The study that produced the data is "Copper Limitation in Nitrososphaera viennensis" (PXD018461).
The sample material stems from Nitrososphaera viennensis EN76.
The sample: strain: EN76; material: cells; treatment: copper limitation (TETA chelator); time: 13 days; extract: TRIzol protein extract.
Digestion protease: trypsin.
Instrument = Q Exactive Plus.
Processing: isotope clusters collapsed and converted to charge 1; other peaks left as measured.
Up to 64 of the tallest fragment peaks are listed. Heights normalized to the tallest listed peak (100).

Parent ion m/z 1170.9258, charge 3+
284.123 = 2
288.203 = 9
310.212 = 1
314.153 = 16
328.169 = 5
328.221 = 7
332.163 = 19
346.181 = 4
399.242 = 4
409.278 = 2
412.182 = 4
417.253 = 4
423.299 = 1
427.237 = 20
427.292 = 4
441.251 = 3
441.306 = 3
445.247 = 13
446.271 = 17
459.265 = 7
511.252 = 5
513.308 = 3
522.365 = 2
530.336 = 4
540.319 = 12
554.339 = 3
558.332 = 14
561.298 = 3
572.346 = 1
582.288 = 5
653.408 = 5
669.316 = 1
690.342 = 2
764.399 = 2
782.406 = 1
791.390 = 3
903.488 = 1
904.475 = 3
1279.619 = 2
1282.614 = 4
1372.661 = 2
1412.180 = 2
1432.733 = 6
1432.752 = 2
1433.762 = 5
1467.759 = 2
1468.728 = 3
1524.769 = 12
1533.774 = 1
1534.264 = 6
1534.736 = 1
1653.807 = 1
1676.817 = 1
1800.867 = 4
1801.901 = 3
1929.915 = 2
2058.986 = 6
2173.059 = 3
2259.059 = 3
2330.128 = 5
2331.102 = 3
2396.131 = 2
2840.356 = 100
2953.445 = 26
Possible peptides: {"VMTIILPGEQVASIEEFEGGKNTYLTEDGTIR": "99%"}
PTMs: none
Intensity explained: 82%
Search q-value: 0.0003
Observed mass: 3509.756 Da
Interpreted peaks:
| m/z | ion |
|---|---|
| 284.12 | PGE internal |
| 288.20 | y2 |
| 310.21 | TII-H2O internal |
| 314.15 | b3-H2O |
| 328.17 | MTI-H2O internal |
| 328.22 | TII internal |
| 332.16 | b3 |
| 346.18 | MTI internal |
| 412.18 | PGEQ internal |
| 417.25 | a4 |
| 427.24 | b4-H2O |
| 441.31 | TIIL internal |
| 445.25 | b4 |
| 446.27 | y4 |
| 459.27 | MTII internal |
| 511.25 | PGEQV internal |
| 530.34 | a5 |
| 540.32 | b5-H2O |
| 558.33 | b5 |
| 561.30 | y5 |
| 582.29 | PGEQVA internal |
| 653.41 | b6-H2O |
| 690.34 | y6 |
| 791.39 | y7 |
| 904.48 | y8 |
| 1282.61 | y11 |
| 1412.18 | y26-NH3 2+ |
| 1524.77 | y14 |
| 1533.77 | y28 2+ |
| 1653.81 | y15 |
| 1800.87 | y16 |
| 1929.92 | y17 |
| 2259.06 | y20 |
| 2330.13 | y21 |
| 2840.36 | y26 |
| 2953.45 | y27 |